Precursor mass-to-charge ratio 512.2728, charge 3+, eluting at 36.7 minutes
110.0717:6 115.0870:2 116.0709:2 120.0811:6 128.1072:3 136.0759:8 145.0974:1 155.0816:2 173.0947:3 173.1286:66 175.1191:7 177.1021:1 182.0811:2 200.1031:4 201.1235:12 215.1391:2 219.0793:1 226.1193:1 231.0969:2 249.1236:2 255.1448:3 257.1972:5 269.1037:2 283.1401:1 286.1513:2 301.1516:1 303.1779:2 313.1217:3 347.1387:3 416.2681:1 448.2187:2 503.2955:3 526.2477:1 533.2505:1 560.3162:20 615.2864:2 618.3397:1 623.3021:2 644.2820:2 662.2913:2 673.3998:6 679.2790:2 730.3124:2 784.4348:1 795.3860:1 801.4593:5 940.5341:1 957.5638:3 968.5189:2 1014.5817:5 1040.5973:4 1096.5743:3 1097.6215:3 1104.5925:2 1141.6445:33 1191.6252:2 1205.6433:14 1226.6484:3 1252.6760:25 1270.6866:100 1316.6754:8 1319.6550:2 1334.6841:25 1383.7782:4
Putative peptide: SLETM[Oxidation]RQLGSLQR, 0.99
Modified residues: oxidation on M5
Formula: C62H111N21O22S
Mass error: +2.1 ppm
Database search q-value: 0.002
Protein match: Ameloblastin (AMBN, Q9NP70)
Protein positions: 43-55
Species: Homo sapiens
Measured neutral mass: 1533.797 Da
Order taken from the database: S1-L2, S10-L11
Ion assignments: {"a2": 173.1286, "y1": 175.1191, "b2": 201.1235, "y2-NH3": 286.1513, "y2": 303.1779, "y4": 503.2955, "int TM[Oxidation]RQ": 533.2505, "y5": 560.3162, "y6": 673.3998, "y7-NH3": 784.4348, "y7": 801.4593, "y8-NH3": 940.5341, "y8": 957.5638, "b9-CH4SO": 968.5189, "y9-CH4SO": 1040.5973, "y9": 1104.5925, "y10-CH4SO": 1141.6445, "y10": 1205.6433, "y11-CH4SO": 1270.6866, "y11-H2O": 1316.6754, "y11": 1334.6841, "y12-CH4SO": 1383.7782}

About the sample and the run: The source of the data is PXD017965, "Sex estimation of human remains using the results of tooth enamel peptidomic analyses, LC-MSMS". The sample originates from Homo sapiens. Sample conditions: material: tooth enamel (archaeological remains). Which protease was used? None; the peptides were measured undigested. Spectra from Q Exactive.